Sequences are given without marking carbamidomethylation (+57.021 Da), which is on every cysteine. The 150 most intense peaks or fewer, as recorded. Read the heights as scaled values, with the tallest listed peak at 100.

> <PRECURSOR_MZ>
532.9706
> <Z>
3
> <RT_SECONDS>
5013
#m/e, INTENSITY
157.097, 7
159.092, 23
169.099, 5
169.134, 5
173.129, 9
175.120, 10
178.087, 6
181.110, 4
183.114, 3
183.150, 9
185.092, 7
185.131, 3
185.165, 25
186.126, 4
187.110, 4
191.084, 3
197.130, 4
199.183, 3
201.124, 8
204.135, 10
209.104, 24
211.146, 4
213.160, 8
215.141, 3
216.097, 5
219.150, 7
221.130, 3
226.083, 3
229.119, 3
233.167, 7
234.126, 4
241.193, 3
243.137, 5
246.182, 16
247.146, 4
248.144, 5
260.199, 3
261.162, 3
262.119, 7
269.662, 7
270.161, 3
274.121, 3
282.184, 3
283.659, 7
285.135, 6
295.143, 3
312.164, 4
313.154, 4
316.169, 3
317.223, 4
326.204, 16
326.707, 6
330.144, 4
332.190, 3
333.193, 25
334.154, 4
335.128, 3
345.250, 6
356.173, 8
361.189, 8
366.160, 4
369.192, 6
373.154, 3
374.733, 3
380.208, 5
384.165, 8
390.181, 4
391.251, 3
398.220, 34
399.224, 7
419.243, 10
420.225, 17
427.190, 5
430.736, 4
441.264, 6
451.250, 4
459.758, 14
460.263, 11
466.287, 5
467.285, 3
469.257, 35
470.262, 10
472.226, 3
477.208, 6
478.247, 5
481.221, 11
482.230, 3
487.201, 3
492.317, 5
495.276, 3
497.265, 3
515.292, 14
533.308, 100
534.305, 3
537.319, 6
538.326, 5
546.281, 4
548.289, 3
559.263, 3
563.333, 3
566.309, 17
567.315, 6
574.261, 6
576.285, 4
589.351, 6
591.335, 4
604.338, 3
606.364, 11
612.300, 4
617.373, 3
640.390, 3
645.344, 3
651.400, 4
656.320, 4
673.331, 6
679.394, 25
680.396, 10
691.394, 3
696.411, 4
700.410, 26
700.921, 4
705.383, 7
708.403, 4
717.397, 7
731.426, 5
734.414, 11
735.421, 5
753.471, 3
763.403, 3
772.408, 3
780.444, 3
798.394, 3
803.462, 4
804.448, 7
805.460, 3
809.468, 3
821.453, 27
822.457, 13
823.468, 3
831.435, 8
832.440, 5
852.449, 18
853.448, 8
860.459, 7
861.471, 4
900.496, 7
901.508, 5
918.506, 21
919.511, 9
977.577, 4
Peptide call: LFHAPLPSQNFVVK (very strong)
Mods: none; Molecular formula: C77H117N19O18; Monoisotopic mass: 1595.8824 Da; Error: +4.7 ppm; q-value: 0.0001; Order not shown by the fragments: V13-K14
Marked peaks:
173.129 y3²⁺
233.167 a2
246.182 y2
261.162 b2
282.184 int. APL
283.659 b5²⁺
330.144 int. SQN
345.250 y3
356.173 int. FHA
361.189 int. NFV
380.208 b3-H2O
390.181 int. QNF
398.220 b3
399.224 b3 M+1
419.243 int. HAPL
441.264 a4
451.250 b4-H2O
459.758 y8²⁺
460.263 y8²⁺ M+1
469.257 b4
470.262 b4 M+1
477.208 int. SQNF
492.317 y4
495.276 y13³⁺
566.309 b5
567.315 b5 M+1
574.261 int. PSQNF
591.335 y11-H2O²⁺
606.364 y5
651.400 a6
673.331 int. PSQNFV
679.394 b6
680.396 b6 M+1
717.397 y6-NH3
734.414 y6
735.421 y6 M+1
821.453 y7
822.457 y7 M+1
823.468 y7 M+2
900.496 y8-H2O
918.506 y8
919.511 y8 M+1

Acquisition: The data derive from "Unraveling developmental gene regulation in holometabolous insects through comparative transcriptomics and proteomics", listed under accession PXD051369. The biological material was derived from Bombyx mori. Conditions of this sample: material: whole animal; time: pupa, day 3 post-pupation; stage: pupa. The sample was digested using trypsin. Peptides were fragmented with HCD and the spectra were recorded on Orbitrap Exploris 480.